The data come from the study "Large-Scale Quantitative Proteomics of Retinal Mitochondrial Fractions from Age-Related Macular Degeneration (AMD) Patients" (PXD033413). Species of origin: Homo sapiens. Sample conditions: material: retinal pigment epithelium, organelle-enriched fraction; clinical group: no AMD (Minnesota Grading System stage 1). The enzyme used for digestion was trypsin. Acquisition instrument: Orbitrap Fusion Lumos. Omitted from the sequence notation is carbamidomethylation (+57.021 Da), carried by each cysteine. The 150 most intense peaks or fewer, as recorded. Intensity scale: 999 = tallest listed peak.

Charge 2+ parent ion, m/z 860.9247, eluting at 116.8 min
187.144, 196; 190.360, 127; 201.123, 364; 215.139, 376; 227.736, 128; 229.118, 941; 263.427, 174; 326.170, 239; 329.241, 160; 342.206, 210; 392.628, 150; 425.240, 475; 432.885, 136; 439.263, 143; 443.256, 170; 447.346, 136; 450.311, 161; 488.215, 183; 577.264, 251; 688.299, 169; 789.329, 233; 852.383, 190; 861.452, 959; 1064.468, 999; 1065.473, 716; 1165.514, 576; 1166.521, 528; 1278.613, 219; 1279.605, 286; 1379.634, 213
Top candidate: VELTITPDFQWDEK 99%
Monoisotopic mass: 1719.8356 Da
Bonds covered: 7 of 13
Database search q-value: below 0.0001
Protein's organism: Homo sapiens
Stretches of unproven order: V1-E2, P7-D8, F9-Q10, W11-K14
Peak labels: 577.264 y4, 852.383 y6, 1064.468 y8, 1165.514 y9, 1278.613 y10, 1379.634 y11, 229.118 b2, 342.206 b3, 443.256 b4, 688.299 y5-17, 425.240 b4-18, 201.123 a2, 187.144 LT-28 internal, 215.139 LT internal, 488.215 PDFQ internal, 1065.473 y8 iso1, 1166.521 y9 iso1, 1279.605 y10 iso1